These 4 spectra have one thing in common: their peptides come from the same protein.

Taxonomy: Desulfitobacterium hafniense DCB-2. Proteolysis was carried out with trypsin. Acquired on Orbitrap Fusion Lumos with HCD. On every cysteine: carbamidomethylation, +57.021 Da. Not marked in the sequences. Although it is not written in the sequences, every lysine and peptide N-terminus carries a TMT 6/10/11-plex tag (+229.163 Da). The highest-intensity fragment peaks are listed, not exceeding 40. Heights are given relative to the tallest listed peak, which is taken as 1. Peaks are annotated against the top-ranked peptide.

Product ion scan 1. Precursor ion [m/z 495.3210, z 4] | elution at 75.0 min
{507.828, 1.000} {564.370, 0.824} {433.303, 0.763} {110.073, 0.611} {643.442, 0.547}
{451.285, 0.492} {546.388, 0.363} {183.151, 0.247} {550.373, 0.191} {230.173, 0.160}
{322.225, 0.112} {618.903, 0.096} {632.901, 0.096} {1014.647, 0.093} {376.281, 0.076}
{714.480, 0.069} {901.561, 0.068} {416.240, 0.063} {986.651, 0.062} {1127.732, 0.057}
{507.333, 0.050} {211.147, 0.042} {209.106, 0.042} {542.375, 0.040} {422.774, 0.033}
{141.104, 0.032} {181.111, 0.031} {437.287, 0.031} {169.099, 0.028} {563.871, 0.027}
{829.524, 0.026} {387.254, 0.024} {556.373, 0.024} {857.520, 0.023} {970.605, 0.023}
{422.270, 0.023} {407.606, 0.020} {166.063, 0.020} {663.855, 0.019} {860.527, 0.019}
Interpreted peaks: imm(H) = 110.073; internal-AP-CO = 141.104; internal-AP = 169.099; internal-HA-CO = 181.111; internal-PI-CO = 183.151; internal-HA = 209.106; internal-PI = 211.147; tag ion = 230.173; y4 2+ = 322.225; y1 = 376.281; b3 2+ = 387.254; b2 = 416.240; b8 3+ = 422.270; b4 2+ = 422.774; y2 = 433.303; b5 2+ = 451.285; b6 2+ = 507.828; y3 = 546.388; b7 2+ = 564.370; b8 2+ = 632.901; y4 = 643.442; y5 = 714.480; b5 = 901.561; a6 = 986.651; b6 = 1014.647; b7 = 1127.732
Matches:
1. ADKAGIIHAPIGK [99%]

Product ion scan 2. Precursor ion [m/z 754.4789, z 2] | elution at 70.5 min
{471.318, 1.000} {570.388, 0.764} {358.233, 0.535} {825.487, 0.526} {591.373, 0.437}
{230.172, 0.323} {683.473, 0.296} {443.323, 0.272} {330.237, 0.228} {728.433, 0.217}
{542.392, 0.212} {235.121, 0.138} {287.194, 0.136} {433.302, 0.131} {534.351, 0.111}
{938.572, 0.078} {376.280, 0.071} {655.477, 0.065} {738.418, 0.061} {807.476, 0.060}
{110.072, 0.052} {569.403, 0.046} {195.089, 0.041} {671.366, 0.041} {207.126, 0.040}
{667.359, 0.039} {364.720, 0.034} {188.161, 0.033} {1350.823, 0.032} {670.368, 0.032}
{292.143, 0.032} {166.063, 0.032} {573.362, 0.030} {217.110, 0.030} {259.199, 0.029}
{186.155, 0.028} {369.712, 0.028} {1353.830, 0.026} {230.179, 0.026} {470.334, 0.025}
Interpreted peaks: imm(H) = 110.072; internal-HG = 195.089; internal-PH-CO = 207.126; tag ion = 230.172; internal-PH = 235.121; a1 = 259.199; b1 = 287.194; internal-PHG = 292.143; a2 = 330.237; b2 = 358.233; y5 2+ = 364.720; y1 = 376.280; y2 = 433.302; a3 = 443.323; b3 = 471.318; y3 = 534.351; a4 = 542.392; b4 = 570.388; y4-H2O = 573.362; y4 = 591.373; a5 = 655.477; b5 = 683.473; y5 = 728.433; y6-H2O = 807.476; y6 = 825.487; y7 = 938.572
Matches:
1. GALVLPHGTGK [99%]

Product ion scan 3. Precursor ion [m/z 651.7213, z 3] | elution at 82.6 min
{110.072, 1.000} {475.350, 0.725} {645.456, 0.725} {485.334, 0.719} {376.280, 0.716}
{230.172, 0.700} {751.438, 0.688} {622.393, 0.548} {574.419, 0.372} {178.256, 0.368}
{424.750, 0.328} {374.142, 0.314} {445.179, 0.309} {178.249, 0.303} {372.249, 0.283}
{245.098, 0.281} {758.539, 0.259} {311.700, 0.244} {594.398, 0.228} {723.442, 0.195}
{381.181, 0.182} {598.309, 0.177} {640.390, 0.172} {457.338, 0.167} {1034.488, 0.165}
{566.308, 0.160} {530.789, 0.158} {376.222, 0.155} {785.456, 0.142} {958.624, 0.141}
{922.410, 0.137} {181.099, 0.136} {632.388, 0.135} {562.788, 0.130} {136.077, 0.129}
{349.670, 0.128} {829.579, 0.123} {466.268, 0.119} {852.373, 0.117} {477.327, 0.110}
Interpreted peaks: imm(H) = 110.072; tag ion = 230.172; internal-PM[+15.9949] = 245.098; b4 2+ = 311.700; b2 = 372.249; internal-EPM[+15.9949] = 374.142; b5 2+ = 376.222; y1 = 376.280; b6 2+ = 424.750; internal-PM[+15.9949]EA = 445.179; a3 = 457.338; y2 = 475.350; b3 = 485.334; b8 2+ = 562.788; y3 = 574.419; a4 = 594.398; b9 2+ = 598.309; b4 = 622.393; y4 = 645.456; a5 = 723.442; b5 = 751.438; y5 = 758.539; y6 = 829.579; y7 = 958.624
Matches:
1. AALHEPM[+15.9949]EALAVVK [99%]

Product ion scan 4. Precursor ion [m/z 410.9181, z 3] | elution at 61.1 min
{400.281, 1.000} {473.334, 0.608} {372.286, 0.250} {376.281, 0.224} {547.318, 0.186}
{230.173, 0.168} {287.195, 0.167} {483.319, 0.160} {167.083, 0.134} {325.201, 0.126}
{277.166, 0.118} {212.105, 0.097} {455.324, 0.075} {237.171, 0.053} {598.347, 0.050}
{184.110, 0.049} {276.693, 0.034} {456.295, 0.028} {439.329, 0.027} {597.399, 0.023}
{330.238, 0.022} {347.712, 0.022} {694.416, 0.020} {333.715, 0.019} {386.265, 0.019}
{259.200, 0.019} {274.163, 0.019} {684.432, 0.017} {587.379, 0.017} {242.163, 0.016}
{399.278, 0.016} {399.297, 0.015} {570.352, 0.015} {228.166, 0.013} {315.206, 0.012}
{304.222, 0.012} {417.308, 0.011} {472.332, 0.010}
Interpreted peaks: internal-PN-CO = 184.110; internal-PN = 212.105; tag ion = 230.173; y2 2+ = 237.171; a1 = 259.200; b1 = 287.195; a2 = 372.286; y1 = 376.281; b2 = 400.281; y2-H2O = 455.324; y2 = 473.334; b3-CH4SO = 483.319; b3 = 547.318; y3-NH3 = 570.352; y3 = 587.379; y4 = 684.432; b5-CH4SO = 694.416
Matches:
1. GLM[+15.9949]PNPK [99%]

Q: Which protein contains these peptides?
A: Large ribosomal subunit protein uL1 (rplA, B8G1V1).

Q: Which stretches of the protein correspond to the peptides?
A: AALHEPMEALAVVK (18-31), GALVLPHGTGK (61-71), GLMPNPK (135-141), ADKAGIIHAPIGK (165-177).

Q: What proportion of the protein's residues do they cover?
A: 20% of the sequence (45 out of 230 residues).